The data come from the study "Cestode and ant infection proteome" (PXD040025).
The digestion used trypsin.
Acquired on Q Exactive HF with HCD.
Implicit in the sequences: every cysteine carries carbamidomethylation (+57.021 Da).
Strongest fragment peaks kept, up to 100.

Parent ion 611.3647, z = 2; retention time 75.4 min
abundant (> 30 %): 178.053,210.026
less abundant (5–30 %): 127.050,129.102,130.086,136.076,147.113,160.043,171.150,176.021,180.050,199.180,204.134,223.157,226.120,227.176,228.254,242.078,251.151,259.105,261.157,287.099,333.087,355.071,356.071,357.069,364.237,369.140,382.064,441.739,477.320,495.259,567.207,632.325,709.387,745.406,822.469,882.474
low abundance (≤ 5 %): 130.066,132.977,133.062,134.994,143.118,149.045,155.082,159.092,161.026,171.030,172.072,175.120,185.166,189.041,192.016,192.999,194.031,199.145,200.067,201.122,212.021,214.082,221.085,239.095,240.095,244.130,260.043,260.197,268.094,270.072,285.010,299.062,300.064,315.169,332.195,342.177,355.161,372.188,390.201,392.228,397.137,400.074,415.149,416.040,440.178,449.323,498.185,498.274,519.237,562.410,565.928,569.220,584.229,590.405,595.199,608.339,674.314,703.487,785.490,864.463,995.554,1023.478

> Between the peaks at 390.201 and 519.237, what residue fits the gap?
The two peaks differ by 129.036; this matches glutamate (E), residue mass 129.043.

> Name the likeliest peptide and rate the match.
LLLHILEENK (prob. 99%)

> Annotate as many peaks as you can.
147.11: y1, 261.16: y2, 390.20: y3, 519.24: y4, 632.33: y5, 745.41: y6, 882.47: y7, 441.74: y7++, 995.55: y8, 498.27: y8++, 227.18: b2, 477.32: b4, 590.41: b5, 703.49: b6, 129.10: y1-H2O, 130.09: y1-NH3, 244.13: y2-NH3, 372.19: y3-H2O, 864.46: y7-H2O, 199.18: a2, 449.32: a4, 562.41: a5

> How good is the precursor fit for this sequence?
The calculated value is m/z 611.3637, and the resulting error is +1.6 ppm.

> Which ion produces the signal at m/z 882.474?
m/z 882.474 is y7: the last 7 residues (HILEENK), charge 1+.